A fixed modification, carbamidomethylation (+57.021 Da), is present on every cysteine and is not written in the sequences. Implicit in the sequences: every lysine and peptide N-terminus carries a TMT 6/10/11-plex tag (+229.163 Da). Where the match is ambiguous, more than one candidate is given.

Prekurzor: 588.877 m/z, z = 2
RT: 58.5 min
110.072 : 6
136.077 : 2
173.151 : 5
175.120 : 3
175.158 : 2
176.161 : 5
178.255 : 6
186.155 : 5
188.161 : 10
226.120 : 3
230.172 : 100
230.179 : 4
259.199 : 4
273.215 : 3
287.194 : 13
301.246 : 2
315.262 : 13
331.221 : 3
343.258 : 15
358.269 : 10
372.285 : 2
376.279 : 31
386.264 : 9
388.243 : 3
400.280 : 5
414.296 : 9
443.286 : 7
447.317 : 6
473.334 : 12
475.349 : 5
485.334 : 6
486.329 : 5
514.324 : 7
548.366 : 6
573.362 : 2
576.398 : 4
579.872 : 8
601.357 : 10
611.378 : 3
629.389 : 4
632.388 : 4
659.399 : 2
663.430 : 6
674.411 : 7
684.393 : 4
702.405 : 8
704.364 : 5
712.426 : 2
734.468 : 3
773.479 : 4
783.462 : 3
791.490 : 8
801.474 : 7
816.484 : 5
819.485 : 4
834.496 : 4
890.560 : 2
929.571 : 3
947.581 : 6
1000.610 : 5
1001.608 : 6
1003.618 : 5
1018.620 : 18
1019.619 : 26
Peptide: GVGASTVK (0.99)
Modifications: only the fixed ones
Chemical formula: C46[13C]8H95N11[15N]2O15
Calculated mass: 1175.7280 Da
Share of listed intensity explained: 53%
Cleavages seen: 7 of 7
Source protein: Major facilitator superfamily MFS_1 (Dhaf_1899, B8FQQ0)
Protein positions: 200-207
Taxon: Desulfitobacterium hafniense
Fragment matches:
376.279 y1
475.349 y2
576.398 y3
663.430 y4
734.468 y5
791.490 y6
890.560 y7
287.194 b1
386.264 b2
443.286 b3
514.324 b4
601.357 b5
702.405 b6
801.474 b7
773.479 y6-H2O
684.393 b6-H2O
783.462 b7-H2O
259.199 a1
358.269 a2
486.329 a4
573.362 a5
674.411 a6
579.872 prec-H2O^2
230.172 intact tag

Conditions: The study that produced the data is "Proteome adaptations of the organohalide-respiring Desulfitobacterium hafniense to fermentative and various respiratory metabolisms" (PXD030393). Taxon: Desulfitobacterium hafniense DCB-2. The sample: strain: DCB-2; material: cells; extract: OFF-Gel peptide fraction; fraction: 12. Digestion was done with trypsin. Recorded with HCD fragmentation (instrument: Orbitrap Fusion Lumos).